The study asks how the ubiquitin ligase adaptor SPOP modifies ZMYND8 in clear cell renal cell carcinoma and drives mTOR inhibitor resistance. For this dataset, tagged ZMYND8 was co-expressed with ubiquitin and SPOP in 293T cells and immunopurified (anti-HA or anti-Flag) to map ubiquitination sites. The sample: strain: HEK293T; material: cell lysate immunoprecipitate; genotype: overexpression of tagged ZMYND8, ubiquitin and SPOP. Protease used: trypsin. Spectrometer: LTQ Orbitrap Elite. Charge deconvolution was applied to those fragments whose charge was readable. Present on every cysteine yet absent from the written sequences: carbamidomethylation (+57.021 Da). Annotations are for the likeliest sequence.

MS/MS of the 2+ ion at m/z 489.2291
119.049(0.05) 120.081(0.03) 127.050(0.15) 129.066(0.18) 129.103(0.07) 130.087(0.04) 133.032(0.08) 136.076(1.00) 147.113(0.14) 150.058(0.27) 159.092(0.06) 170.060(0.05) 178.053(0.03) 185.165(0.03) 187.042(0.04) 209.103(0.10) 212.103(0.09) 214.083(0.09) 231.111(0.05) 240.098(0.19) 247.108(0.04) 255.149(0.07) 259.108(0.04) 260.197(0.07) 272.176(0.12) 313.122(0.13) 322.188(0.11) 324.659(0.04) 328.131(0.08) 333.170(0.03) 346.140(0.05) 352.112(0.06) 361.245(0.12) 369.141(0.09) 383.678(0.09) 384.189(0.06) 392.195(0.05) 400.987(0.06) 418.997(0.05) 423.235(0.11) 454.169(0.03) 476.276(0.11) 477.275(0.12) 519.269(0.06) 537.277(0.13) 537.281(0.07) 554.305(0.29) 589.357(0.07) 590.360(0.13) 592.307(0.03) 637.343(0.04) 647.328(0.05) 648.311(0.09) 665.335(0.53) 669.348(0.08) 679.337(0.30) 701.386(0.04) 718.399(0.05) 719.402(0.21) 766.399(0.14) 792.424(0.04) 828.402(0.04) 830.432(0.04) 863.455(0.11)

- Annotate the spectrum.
  150.058  y1 +M
313.122  y2 +Y
209.103  b2 +AH
322.188  b3 +L
423.235  b4 +T
537.277  b5 +N
665.335  b6 +Q
333.170  b6^2+
828.402  b7 +Y
519.269  b5-H2O
647.328  b6-H2O
648.311  b6-NH3
324.659  b6-NH3^2+
637.343  a6
136.076  Imm-Y

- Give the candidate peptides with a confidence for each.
  AHLTNQYM
Match probability: 0.99

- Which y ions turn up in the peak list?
  y1 and y2.

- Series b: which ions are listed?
  b2, b3, b4, b5, b6 and b7.